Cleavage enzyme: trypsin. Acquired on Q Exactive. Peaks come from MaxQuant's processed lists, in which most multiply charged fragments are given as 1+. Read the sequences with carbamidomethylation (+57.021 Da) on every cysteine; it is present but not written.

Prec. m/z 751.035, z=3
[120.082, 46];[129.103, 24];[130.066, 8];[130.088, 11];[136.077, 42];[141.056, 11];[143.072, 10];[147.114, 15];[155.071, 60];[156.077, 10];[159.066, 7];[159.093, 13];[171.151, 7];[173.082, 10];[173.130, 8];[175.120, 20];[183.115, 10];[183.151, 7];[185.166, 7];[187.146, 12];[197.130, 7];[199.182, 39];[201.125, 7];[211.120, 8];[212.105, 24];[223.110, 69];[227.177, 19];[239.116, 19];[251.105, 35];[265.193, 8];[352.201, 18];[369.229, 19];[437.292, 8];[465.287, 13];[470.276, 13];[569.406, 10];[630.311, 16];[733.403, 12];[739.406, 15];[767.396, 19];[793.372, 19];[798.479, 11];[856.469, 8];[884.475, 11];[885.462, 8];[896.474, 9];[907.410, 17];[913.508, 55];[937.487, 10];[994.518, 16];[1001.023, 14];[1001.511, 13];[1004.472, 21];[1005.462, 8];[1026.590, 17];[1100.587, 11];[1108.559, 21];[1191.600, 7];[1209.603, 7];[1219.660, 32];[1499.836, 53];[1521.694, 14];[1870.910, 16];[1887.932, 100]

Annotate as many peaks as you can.
y1: 175.120
y3: 369.229
y4: 470.276
y5: 630.311
y6: 793.372
y7: 907.410
y8: 1004.472
y13: 1521.694
y16: 1887.932
y17++: 1001.023
b2: 251.105
b10: 1100.587
y3-NH3: 352.201
y16-NH3: 1870.910
a2: 223.110
internal PN: 212.105
imm F: 120.082
imm Y: 136.077

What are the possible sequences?
SYLPLRPSEGFPNYCTPPR, probability 0.99

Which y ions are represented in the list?
y1, y3, y4, y5, y6, y7, y8, y13, y16 and y17.

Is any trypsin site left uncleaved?
Missed sites: 0.

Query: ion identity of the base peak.
The ion at m/z 1887.932 is y16, corresponding to the last 16 residues (PLRPSEGFPNYCTPPR), charge 1+.

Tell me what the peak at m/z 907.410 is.
m/z 907.410 is due to y7, that is, the last 7 residues (NYCTPPR), charge 1+.